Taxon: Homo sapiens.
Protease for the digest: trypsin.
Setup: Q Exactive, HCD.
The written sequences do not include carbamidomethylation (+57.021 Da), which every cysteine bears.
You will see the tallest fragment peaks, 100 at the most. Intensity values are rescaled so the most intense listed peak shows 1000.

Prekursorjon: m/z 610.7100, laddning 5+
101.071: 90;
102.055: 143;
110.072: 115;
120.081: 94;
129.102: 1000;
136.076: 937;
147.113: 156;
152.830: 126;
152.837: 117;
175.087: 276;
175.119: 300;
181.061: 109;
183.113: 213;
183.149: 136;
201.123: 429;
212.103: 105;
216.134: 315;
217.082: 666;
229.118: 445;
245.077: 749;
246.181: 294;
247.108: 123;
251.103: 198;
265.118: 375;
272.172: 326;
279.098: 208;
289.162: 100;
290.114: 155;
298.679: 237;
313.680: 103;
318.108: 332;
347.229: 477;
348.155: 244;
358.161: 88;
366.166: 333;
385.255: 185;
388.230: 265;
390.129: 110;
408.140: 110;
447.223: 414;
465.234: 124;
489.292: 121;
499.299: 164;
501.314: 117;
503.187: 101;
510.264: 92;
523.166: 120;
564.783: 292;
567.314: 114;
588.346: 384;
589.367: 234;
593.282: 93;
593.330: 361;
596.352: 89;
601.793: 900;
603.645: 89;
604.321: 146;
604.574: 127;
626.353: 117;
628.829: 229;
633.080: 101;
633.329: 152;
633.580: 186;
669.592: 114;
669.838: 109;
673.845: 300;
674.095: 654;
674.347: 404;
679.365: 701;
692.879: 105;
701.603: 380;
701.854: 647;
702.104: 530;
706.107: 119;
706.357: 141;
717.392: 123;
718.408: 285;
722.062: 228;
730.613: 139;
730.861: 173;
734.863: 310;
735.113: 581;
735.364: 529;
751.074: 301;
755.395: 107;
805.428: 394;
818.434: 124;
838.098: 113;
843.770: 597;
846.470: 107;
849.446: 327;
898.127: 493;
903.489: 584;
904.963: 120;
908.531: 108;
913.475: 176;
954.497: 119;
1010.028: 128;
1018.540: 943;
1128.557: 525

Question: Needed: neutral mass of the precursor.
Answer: 3048.514 Da, calculated as (m/z − 1.00728) × 5.

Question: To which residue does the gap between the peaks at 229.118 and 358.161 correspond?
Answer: The separation is 129.043, consistent with glutamate (E) at residue mass 129.043.

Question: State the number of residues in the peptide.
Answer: The peptide has 24 residues.

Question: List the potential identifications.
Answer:
1. IDEYDYSKPIQGQQKKPFEEHWRK | secure, 99%

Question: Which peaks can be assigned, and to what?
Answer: [(147.113, "y1"), (489.292, "y3"), (626.353, "y4"), (313.680, "y4++"), (755.395, "y5"), (1128.557, "y8"), (564.783, "y8++"), (628.829, "y9++"), (692.879, "y10++"), (849.446, "y13++"), (913.475, "y14++"), (1018.540, "y16++"), (679.365, "y16+++"), (722.062, "y17+++"), (751.074, "y18+++"), (805.428, "y19+++"), (843.770, "y20+++"), (898.127, "y21+++"), (229.118, "b2"), (358.161, "b3"), (129.102, "y1-H2O"), (904.963, "y14-NH3++"), (201.123, "a2"), (385.255, "int(QKK)"), (390.129, "int(DEY-H2O)"), (408.140, "int(DEY)"), (501.314, "int(KKPF)"), (523.166, "int(DEYD)"), (101.071, "Q immonium"), (102.055, "E immonium"), (110.072, "H immonium"), (120.081, "F immonium"), (136.076, "Y immonium")]

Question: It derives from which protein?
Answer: Succinate dehydrogenase [ubiquinone] flavoprotein subunit, mitochondrial (SDHA, P31040), residues 601 to 624.

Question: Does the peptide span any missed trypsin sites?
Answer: Yes, 2; the enzyme did not cut after K15 and R23.

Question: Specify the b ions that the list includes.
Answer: b2 and b3.